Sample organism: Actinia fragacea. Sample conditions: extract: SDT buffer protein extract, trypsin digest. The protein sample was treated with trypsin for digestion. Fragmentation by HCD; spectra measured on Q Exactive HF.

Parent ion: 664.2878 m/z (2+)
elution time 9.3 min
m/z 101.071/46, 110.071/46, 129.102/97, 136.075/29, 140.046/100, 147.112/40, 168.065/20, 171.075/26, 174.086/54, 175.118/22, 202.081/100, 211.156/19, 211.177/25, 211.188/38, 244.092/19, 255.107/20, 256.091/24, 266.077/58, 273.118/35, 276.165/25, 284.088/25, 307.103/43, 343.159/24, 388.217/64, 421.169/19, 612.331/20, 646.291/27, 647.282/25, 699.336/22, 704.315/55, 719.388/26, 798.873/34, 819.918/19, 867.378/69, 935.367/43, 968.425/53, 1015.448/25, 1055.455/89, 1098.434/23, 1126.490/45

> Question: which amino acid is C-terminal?
Lysine, symbol K.

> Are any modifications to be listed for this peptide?
None to report.

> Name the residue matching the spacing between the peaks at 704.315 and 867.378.
A difference of 163.063 is observed; it matches tyrosine (Y), residue mass 163.063.

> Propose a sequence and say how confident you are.
NSASTYSNDGPSK
How sure: almost certain, 99%
Alternatives: nothing close

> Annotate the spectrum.
147.112 -> y1 | 388.217 -> y4 | 704.315 -> y7 | 867.378 -> y8 | 968.425 -> y9 | 1055.455 -> y10 | 1126.490 -> y11 | 202.081 -> b2 | 273.118 -> b3 | 129.102 -> y1-H2O | 255.107 -> b3-H2O | 256.091 -> b3-NH3 | 174.086 -> a2 | 136.075 -> immonium Y